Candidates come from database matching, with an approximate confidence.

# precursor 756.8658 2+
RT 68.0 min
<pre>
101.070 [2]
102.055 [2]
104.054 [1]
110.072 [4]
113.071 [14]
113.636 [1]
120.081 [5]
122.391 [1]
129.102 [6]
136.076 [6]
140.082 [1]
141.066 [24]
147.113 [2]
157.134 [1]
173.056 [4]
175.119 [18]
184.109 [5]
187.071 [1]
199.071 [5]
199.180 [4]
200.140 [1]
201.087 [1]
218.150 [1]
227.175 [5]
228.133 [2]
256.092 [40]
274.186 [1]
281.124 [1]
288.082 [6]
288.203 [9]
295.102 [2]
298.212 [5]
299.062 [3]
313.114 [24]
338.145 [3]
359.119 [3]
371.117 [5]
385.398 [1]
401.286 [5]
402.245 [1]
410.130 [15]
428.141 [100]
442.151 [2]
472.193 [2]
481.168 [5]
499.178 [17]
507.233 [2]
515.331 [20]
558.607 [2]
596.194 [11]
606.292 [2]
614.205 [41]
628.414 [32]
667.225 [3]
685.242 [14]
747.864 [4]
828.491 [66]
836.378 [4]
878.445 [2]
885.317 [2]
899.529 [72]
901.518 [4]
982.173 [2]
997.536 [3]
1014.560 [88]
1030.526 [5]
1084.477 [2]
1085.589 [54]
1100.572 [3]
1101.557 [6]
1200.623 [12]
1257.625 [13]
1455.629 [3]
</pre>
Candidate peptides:
1. (+26)-GGDGDADAAELNLLR (prob. 90%)
PTMs: an acetaldehyde adduct on the N-terminus; Precursor mass error: -3.0 ppm; Share of listed intensity explained: 86%; Bond coverage: 12 of 14; Precursor neutral mass: 1511.717 Da; Residues the ladder does not order: G1-G2, A9-E10
Marked peaks:
- 102.055: immonium E
- 113.071: a2
- 141.066: b2
- 173.056: internal GD
- 175.119: y1
- 187.071: internal DA
- 199.180: internal LL-CO
- 200.140: internal LN-CO
- 201.087: internal AE
- 227.175: internal LL
- 228.133: internal LN
- 256.092: b3
- 288.082: internal DGD
- 288.203: y2
- 295.102: b4-H2O
- 313.114: b4
- 359.119: internal DGDA
- 401.286: y3
- 410.130: b5-H2O
- 428.141: b5
- 481.168: b6-H2O
- 499.178: b6
- 515.331: y4
- 596.194: b7-H2O
- 614.205: b7
- 628.414: y5
- 667.225: b8-H2O
- 685.242: b8
- 747.864: precursor-H2O++
- 828.491: y7
- 885.317: b10
- 899.529: y8
- 997.536: y9-NH3
- 1014.560: y9
- 1085.589: y10
- 1200.623: y11

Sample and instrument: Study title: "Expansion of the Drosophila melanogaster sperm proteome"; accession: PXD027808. Origin (species): Drosophila melanogaster. Recorded for this sample: strain: w1118; material: sperm from seminal vesicles; time: 7 days old; medium: cornmeal medium. Enzyme: trypsin. What were the spectra measured on? Q Exactive.